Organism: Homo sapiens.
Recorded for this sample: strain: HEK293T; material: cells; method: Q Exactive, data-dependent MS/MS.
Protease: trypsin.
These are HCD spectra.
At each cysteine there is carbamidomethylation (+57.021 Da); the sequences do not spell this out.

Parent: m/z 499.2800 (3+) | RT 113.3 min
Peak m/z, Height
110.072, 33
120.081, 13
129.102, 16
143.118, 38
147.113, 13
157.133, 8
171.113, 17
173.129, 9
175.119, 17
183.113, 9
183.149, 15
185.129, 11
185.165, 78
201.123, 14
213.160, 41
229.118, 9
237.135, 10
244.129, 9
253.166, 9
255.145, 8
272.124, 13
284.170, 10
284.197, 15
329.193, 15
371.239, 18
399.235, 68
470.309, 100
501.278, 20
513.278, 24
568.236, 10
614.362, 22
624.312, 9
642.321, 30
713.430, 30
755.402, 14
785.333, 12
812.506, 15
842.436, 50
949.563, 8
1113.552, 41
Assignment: VLAVN(+0.98)GVSLEGATHK 65%; alternatively VLAVNGVSLEGATHK at M+1 25%
The 1 Da shift has two readings: isotope or deamidation.
Protein match: Tyrosine-protein phosphatase non-receptor type 13 (PTPN13, Q12923) | Protein's organism: Homo sapiens | Measured neutral mass: 1494.818 Da
Peak labels for the leading candidate:
immonium H: 110.072
y1-H2O: 129.102
y1: 147.113
a2: 185.165
b2: 213.160
internal-GVS: 244.129
internal-VN(+0.98)G: 272.124
y2: 284.170
b3: 284.197
y5: 513.278
y6-H2O: 624.312
y6: 642.321
y7: 755.402
y8: 842.436
y11: 1113.552